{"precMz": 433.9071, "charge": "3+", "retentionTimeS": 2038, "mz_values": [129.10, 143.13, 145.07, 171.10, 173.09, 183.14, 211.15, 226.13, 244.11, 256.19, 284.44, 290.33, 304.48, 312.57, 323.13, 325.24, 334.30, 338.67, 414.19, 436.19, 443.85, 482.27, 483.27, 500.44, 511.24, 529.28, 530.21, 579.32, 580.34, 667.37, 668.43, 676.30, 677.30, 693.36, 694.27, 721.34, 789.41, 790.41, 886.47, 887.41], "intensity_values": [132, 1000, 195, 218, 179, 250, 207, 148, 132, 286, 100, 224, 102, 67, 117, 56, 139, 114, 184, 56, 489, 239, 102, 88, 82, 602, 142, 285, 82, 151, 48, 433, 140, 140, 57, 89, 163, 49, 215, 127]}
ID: GLENPLFPKER (99%)
Molecular formula: C59H94N16O17
Monoisotopic mass: 1298.6983 Da
Matched intensity: 60%
Backbone bonds with an ion: 6 of 10
Observed mass: 1298.699 Da
Order taken from the database: G1-L2, P8-R11
Peak labels: a2 = 143.13 | b2 = 171.10 | y5^3 = 226.13 | b5^2 = 256.19 | b6^2 = 312.57 | y8^3 = 334.30 | y5^2 = 338.67 | b4 = 414.19 | y7^2 = 443.85 | b5 = 511.24 | y4 = 529.28 | y4+i = 530.21 | y5 = 676.30 | y5+i = 677.30 | y6 = 789.41 | y6+i = 790.41 | y7 = 886.47 | y7+i = 887.41

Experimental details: Sample from Mus musculus. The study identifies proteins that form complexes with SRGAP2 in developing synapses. Peptides were generated by digestion with trypsin. Fragment spectra were generated by HCD and measured on Orbitrap Fusion. Expect fragment mass errors of up to 0.5 m/z.